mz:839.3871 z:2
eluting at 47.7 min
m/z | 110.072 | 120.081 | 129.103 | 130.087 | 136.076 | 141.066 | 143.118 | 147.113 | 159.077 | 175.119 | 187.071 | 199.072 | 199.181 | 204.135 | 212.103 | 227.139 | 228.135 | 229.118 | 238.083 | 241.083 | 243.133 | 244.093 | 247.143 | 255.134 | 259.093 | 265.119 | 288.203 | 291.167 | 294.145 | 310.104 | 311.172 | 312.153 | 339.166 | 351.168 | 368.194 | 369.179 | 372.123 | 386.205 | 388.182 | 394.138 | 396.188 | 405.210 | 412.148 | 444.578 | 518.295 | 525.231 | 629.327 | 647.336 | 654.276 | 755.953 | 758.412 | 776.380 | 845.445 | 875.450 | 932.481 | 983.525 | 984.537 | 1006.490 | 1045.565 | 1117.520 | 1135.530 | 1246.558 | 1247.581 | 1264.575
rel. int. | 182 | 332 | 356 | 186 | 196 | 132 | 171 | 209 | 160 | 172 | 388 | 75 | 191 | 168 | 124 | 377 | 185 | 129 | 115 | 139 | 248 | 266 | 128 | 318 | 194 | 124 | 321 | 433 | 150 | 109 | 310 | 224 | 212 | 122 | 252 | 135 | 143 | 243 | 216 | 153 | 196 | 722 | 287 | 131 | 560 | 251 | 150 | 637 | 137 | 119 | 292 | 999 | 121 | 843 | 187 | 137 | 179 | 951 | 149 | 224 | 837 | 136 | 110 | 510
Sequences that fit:
* GEGGLEEMVEELNSGK (prob. 99%)
Modified residues: none
Theoretical neutral mass: 1676.7563 Da
Mass error: +2.0 ppm
Explained intensity: 61%
Cleavages seen: 13 of 15
Protein: Drebrin-like protein (DBNL, Q9UJU6)
Measured neutral mass: 1676.760 Da
Order not fixed by the main ion series: G1-E2, G4-L5
What each peak is: 147.113 (y1) | 204.135 (y2) | 291.167 (y3) | 405.210 (y4) | 518.295 (y5) | 647.336 (y6) | 776.380 (y7) | 875.450 (y8) | 1006.490 (y9) | 1135.530 (y10) | 1264.575 (y11) | 187.071 (b2) | 244.093 (b3) | 129.103 (y1-H2O) | 130.087 (y1-NH3) | 388.182 (y4-NH3) | 629.327 (y6-H2O) | 1117.520 (y10-H2O) | 1246.558 (y11-H2O) | 396.188 (b5-H2O) | 525.231 (b6-H2O) | 654.276 (b7-H2O) | 159.077 (a2) | 228.135 (internal LN) | 229.118 (internal VE) | 241.083 (internal EE-H2O) | 243.133 (internal LE) | 259.093 (internal EE)

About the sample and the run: The material is from Homo sapiens. Fragmented by HCD.